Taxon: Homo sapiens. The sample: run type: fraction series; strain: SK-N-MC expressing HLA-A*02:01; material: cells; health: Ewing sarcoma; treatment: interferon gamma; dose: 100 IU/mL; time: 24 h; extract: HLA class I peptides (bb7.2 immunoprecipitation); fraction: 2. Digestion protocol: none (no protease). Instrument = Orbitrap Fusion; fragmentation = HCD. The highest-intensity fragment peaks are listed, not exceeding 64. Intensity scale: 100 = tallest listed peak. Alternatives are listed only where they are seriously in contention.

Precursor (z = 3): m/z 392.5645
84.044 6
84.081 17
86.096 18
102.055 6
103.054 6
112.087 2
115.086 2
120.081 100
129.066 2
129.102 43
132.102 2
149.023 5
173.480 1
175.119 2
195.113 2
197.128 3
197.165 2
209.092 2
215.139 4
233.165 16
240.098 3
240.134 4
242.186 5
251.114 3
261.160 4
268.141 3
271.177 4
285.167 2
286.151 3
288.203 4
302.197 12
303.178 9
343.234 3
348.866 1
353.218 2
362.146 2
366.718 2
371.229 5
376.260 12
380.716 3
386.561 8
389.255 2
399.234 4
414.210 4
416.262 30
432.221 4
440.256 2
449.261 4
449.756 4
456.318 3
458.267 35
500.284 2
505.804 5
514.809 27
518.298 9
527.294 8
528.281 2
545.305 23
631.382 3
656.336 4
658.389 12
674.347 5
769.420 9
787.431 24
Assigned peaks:
84.04: E-H2O immonium
84.08: K-NH3 immonium
86.10: L/I immonium
102.06: E immonium
112.09: R-NH3 immonium
120.08: F immonium
132.10: y1
233.17: a2
242.19: int LK
261.16: b2
271.18: y2-NH3
285.17: int QR
288.20: y2
353.22: int LKE-H2O
371.23: int LKE
380.72: b6^2+
386.56: prec-H2O^3+
389.26: b3
399.23: y3-NH3
414.21: int EQR
416.26: y3
449.26: y7-H2O^2+
449.76: y7-NH3^2+
458.27: y7^2+
500.28: b4-H2O
505.80: y8-H2O^2+
514.81: y8^2+
518.30: b4
527.29: y4-H2O
528.28: y4-NH3
545.31: y4
631.38: b5
658.39: y5
769.42: y6-H2O
787.43: y6
Best hit: FLKEIEQRL, probability 99%
PTMs: none
Chemical formula: C54H90N14O15
Monoisotopic mass: 1174.6710 Da
Precursor error: +0.6 ppm
Explained intensity: 73%
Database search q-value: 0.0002
Protein: FERM, ARHGEF and pleckstrin domain-containing protein 1 (FARP1, Q9Y4F1)
Protein positions: 598-606
Organism: Homo sapiens
Precursor neutral mass: 1174.672 Da
Residues the ladder does not order: none